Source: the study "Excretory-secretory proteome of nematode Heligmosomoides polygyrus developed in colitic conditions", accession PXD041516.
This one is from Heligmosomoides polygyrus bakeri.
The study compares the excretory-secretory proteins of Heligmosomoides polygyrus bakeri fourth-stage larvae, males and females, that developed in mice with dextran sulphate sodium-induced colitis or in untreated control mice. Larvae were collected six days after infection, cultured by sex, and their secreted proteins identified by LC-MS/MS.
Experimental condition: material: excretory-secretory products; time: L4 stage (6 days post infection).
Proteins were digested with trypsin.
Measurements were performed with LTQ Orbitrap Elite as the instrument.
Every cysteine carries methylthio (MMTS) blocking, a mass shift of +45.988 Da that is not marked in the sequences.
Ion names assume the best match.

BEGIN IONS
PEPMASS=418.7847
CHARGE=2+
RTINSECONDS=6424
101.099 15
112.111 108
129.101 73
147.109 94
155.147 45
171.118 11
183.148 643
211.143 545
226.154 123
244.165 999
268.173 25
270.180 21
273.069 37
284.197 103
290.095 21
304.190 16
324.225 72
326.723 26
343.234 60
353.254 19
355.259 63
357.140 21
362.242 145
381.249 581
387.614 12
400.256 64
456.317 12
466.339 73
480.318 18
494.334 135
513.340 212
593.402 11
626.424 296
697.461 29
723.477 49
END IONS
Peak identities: 244.165 y_2 +PK, 343.234 y_3 +V, 456.317 y_4 +L, 513.340 y_5 +G, 626.424 y_6 +L, 697.461 y_7 +A, 211.143 b_2 +(+26.02)-LA, 324.225 b_3 +L, 381.249 b_4 +G, 494.334 b_5 +L, 593.402 b_6 +V, 129.101 y_1-H2O, 226.154 y_2-H2O, 112.111 a_1, 183.148 a_2, 353.254 a_4, 466.339 a_5, 270.180 GLV internal, 284.197 LGL internal
Match: (+26.02)-LALGLVPK
Certainty: 90%
Competing matches: n/a
Modified residues: an acetaldehyde adduct on the N-terminus; Calculated mass: 835.5531 Da; Intensity explained: 86%; Backbone bonds with an ion: 6 of 7; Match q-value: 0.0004; From protein: Venom allergen/ancylostoma secreted protein-like 12 (G4XWY0); Position in protein: 281-288; Neutral mass: 835.555 Da; Stretches of unproven order: P7-K8